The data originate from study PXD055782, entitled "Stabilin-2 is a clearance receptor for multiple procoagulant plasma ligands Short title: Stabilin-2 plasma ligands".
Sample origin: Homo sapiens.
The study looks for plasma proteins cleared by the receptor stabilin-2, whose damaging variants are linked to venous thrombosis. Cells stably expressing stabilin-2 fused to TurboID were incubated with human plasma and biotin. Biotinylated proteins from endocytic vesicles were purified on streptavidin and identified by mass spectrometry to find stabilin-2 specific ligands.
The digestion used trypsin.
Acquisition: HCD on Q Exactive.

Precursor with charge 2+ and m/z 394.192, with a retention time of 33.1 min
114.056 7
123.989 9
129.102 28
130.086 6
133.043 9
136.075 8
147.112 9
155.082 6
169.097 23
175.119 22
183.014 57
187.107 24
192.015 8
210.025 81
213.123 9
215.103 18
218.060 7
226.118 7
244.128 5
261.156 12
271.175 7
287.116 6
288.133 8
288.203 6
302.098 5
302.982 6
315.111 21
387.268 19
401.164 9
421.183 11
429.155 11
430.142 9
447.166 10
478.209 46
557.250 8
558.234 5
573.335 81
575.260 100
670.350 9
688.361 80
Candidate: [Acetyl]-AVPGC[Carbamidomethyl]NK
Certainty: almost certain
Could also be: none
Modified residues: acetylation on the N-terminus and carbamidomethylation on C5; Molecular formula: C32H54N10O11S; Theoretical neutral mass: 786.3694 Da; Share of listed intensity explained: 35%; Backbone bonds with an ion: 6 of 6; Protein: Protein SREK1IP1 (SREK1IP1, Q8N9Q2); Protein positions: 2-8; Protein's organism: Homo sapiens
Ion assignments: b1+ (114.06); y1-H2O+ (129.10); y1-NH3+ (130.09); C(cam) immonium (133.04); y1+ (147.11); b2+ (213.12); y2-NH3+ (244.13); y2+ (261.16); y5++ (288.13); int(PGC[Carbamidomethyl]) (315.11); y3+ (421.18); int(PGC[Carbamidomethyl]N) (429.16); y4+ (478.21); y5-NH3+ (558.23); y5+ (575.26)